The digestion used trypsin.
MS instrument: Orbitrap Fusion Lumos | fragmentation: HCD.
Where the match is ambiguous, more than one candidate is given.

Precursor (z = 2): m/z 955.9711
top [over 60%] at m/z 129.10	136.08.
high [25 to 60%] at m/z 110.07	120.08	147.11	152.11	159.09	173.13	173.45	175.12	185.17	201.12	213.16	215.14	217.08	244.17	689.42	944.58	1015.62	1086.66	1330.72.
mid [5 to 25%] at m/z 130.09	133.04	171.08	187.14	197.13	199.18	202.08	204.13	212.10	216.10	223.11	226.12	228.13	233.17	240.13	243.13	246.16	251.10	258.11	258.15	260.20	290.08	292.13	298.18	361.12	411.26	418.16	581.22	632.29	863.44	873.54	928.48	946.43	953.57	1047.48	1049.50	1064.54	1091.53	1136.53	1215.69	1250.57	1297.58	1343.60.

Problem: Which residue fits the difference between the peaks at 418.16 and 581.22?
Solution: They sit 163.06 apart, and that matches tyrosine (Y) (residue mass 163.06).

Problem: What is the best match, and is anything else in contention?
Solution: TDSNYDEAAAAIATELKK - 99%

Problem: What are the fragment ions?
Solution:
y1-H2O 129.10
y1-NH3 130.09
Imm-Y 136.08
y1 147.11
b2 217.08
b4 418.16
b5 581.22
y6 689.42
y8 873.54
y9 944.58
y10 1015.62
y11 1086.66
y12 1215.69
y13 1330.72

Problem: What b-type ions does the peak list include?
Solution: b2, b4 and b5.

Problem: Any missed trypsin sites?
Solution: 1 found, after K17.

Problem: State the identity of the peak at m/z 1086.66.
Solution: The annotation at m/z 1086.66 is y11, which stands for the last 11 residues (AAAAIATELKK), charge 1+.